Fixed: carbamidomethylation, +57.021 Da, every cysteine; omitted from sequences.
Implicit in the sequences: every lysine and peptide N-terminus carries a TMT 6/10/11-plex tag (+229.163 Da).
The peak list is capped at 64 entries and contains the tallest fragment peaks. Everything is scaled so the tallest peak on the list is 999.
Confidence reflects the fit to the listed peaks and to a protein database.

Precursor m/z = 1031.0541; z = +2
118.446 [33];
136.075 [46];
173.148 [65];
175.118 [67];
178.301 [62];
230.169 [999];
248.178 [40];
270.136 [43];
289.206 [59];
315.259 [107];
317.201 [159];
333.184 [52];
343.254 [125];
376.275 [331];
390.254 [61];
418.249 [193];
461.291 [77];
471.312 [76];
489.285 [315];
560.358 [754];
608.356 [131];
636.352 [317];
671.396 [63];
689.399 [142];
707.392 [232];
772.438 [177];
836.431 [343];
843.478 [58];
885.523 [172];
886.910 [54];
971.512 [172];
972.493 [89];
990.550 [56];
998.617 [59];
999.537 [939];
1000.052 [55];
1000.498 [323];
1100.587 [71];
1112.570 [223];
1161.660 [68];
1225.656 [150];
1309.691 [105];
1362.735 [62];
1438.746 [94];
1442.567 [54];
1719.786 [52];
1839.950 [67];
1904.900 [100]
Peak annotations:
- 376.275: y1+
- 560.358: y3+
- 689.399: y4+
- 317.201: b1+
- 418.249: b2+
- 489.285: b3+
- 636.352: b4+
- 707.392: b5+
- 836.431: b6+
- 1112.570: b8+
- 1225.656: b9+
- 671.396: y4-H2O+
- 772.438: y5-CH4SO+
- 885.523: y6-CH4SO+
- 1161.660: y8-CH4SO+
- 289.206: a1+
- 390.254: a2+
- 461.291: a3+
- 608.356: a4+
- 136.075: immonium Y
- 230.169: intact tag
Call: STAFAEYILM[Oxidation]EPSK
How sure: confident
Modified residues: oxidation on M10
Formula: C88[13C]8H151N17[15N]2O28S
Calculated mass: 2060.0906 Da
Error: +1.5 ppm
Share of listed intensity explained: 62%
Protein match: DNA (cytosine-5)-methyltransferase 1 (Dnmt1, P13864)
Observed mass: 2060.094 Da

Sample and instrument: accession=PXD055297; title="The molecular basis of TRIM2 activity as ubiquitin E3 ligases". The study's record names Homo sapiens and Mus musculus. Lysis, reduction/alkylation, SP3 trypsin digestion, TMT isobaric labelling, pooling, offline high pH reversed-phase fractionation; nanoLC C18 with DDA on Orbitrap Fusion Lumos, positive mode. Recorded for this sample: method: TMT isobaric labelling, high pH reversed-phase fractionation, nanoLC-MS/MS DDA; fraction: fraction 3. enzyme=trypsin. Dissociation method: HCD.